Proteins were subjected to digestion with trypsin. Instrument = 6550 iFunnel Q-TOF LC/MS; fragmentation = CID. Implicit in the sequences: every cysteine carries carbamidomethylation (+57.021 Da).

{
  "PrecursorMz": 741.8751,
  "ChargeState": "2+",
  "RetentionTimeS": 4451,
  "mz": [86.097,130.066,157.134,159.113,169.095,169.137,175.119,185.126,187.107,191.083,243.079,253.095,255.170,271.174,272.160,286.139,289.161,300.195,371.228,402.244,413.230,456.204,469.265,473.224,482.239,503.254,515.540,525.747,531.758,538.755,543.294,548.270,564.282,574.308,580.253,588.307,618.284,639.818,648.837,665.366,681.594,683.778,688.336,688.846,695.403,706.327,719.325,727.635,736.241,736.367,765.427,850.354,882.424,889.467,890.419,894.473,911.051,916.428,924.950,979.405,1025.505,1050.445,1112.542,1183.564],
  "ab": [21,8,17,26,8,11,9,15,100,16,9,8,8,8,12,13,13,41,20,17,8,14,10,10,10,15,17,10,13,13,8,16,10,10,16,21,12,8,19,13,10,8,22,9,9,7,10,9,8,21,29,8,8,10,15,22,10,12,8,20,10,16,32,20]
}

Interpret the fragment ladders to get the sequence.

The precursor m/z of 741.8751 at charge 2+ translates to a neutral mass of 1481.736 Da.

Series: y; read from: C-terminus; start: water plus a proton (19.018):
y1 175.119: +156.101 = R
y2 289.161: +114.042 = N
y3 402.244: +113.083 = L/I
y 765.427: +363.183 = a gap (residues unknown)
y 894.473: +129.046 = E
y 1025.505: +131.032 = M
y 1112.542: +87.037 = S
y 1183.564: +71.022 = A
The whole peptide (MH+) lies 299.18 above the last y ion, matching a mass that would fit L/I + W

The b-ion series, read from the N-terminus, with a start of 1.007 (one proton):
b2 187.107: +186.100 = a mass that would fit S + V
b3 300.195: +113.088 = L/I
b4 371.228: +71.033 = A

That gives (186.100 Da)LASME(363.183 Da)LNR; these steps do not settle the rest. L = Leu or Ile.

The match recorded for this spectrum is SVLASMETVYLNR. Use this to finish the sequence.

Gap 186.100 -> SV (186.100)
Gap 363.183 -> TVY (363.179)
Total: 1481.755 Da calculated, 1481.736 Da from the precursor.

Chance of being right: 90%
Ion assignments: 175.119 is y1 +R; 289.161 is y2 +N; 402.244 is y3 +L; 765.427 is y6 +TVY; 894.473 is y7 +E; 1025.505 is y8 +M; 1112.542 is y9 +S; 1183.564 is y10 +A; 648.837 is y11++ +L; 187.107 is b2 +SV; 300.195 is b3 +L; 371.228 is b4 +A; 548.270 is y9-NH3++; 639.818 is y11-H2O++; 169.095 is b2-H2O; 159.113 is a2; 272.160 is internal-LAS; 86.097 is L/I immonium